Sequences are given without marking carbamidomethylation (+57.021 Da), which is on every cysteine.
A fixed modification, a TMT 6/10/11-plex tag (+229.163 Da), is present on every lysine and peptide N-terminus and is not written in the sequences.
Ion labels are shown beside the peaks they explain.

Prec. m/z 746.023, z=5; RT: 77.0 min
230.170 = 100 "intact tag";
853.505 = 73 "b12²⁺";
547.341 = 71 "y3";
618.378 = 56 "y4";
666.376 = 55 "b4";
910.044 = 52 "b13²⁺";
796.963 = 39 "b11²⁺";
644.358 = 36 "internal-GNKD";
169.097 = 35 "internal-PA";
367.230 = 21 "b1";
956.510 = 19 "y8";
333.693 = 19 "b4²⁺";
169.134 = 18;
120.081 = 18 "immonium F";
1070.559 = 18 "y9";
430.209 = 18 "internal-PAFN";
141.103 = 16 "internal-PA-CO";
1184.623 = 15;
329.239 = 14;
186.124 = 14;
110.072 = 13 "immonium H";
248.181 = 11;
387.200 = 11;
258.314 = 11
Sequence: HIADLAGNKDVILPVPAFNVINGGSHAGNK
ID confidence: very likely, 90%
PTMs: only the fixed ones
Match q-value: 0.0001
Protein match: Beta-enolase isoform X1 (eno3, A0AC58IJ50)
Protein positions: 133-162
Taxon: Danio rerio
Precursor neutral mass: 3725.079 Da
Stretches of unproven order: I2-D4, L5-V11, P14-I21, G23-H26, G28-K30

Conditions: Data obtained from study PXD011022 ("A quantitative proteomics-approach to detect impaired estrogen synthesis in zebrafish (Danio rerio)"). The sample originates from Danio rerio. Experimental condition: material: liver; time: 21 days exposure. Proteins were digested with trypsin. The instrument used was Q Exactive.